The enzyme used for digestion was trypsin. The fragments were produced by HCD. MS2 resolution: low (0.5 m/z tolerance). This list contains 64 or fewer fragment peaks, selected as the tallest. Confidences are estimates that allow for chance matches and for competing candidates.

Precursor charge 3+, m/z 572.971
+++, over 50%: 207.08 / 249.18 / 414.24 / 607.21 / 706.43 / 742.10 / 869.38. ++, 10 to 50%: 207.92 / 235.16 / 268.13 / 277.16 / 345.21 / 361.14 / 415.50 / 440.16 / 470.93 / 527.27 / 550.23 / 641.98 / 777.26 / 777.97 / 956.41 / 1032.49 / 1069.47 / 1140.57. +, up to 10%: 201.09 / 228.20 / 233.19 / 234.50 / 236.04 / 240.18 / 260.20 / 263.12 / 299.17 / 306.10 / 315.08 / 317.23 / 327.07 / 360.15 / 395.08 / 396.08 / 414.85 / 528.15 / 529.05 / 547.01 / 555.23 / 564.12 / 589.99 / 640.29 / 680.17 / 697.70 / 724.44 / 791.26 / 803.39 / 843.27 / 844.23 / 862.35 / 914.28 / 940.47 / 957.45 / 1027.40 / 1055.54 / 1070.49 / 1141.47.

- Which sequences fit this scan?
  * YAAENLDHYLIPGIK [0.99]

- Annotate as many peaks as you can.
  414.24: y4 | 742.10: y13 2+ | 207.08: a2 | 706.43: y12 2+ | 235.16: b2 | 641.98: y11 2+ | 527.27: y5 | 470.93: y8 2+ | 803.39: y7 | 260.20: y2 | 317.23: y3 | 1055.54: y9 | 940.47: y8 | 640.29: y6 | 306.10: b3 | 914.28: b8 | 299.17: y3-H2O

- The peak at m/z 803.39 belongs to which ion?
  m/z 803.39 is y7: the last 7 residues (YLIPGIK), charge 1+.

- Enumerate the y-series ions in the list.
  y2, y3, y4, y5, y6, y7, y8, y9, y11, y12 and y13.

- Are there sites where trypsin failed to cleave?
  Zero missed sites.